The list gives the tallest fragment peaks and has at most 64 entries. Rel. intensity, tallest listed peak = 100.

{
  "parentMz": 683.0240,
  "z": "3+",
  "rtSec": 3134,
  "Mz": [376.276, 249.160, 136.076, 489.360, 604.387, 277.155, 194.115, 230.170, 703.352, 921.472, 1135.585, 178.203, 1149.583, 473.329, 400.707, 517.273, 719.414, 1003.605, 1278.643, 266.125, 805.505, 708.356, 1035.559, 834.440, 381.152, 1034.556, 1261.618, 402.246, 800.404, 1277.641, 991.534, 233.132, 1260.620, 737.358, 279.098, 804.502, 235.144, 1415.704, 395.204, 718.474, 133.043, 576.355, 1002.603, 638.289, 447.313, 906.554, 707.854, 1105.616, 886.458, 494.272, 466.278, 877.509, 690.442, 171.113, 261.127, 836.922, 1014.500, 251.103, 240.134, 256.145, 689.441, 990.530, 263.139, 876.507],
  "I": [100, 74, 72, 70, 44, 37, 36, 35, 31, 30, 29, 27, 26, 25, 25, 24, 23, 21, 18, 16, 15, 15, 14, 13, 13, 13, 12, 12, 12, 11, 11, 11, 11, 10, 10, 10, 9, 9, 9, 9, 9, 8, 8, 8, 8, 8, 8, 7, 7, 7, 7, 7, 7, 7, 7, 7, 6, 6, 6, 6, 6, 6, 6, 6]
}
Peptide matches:
- IYVASVHQDLSDDDIK[TMT6plex] - 0.99
Modifications: a TMT 6/10/11-plex tag on K16
Chemical formula: C87[13C]4H144N21[15N]O31
Error: +1.4 ppm
Intensity explained: 58%
Cleavages seen: 11 of 15
Order not fixed by the main ion series: I1-Y2, V3-V6
Assigned peaks: 136.076 [Imm-Y], 171.113 [internal VA], 230.170 [cleaved tag], 235.144 [internal YV-CO], 249.160 [a2], 263.139 [internal YV], 266.125 [internal HQ], 277.155 [b2], 376.276 [y1], 381.152 [internal HQD], 395.204 [internal ASVH], 489.360 [y2], 604.387 [y3], 707.854 [y10^2], 719.414 [y4], 834.440 [y5], 921.472 [y6], 1034.556 [y7], 1035.559 [y7 M+1], 1149.583 [y8], 1260.620 [y9-NH3], 1261.618 [y9-NH3 M+1], 1277.641 [y9], 1278.643 [y9 M+1]

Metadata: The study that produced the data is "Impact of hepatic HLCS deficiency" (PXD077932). Taxon: Mus musculus. Experimental condition: run type: fraction series; material: liver; genotype: Hlcs floxed; time: 24 h fasted; tmt mix: eGFP-injected control and iCre-injected Hlcs liver knockout; fraction: 23. Digestion: trypsin. Instrument = Orbitrap Fusion Lumos; fragmentation = HCD.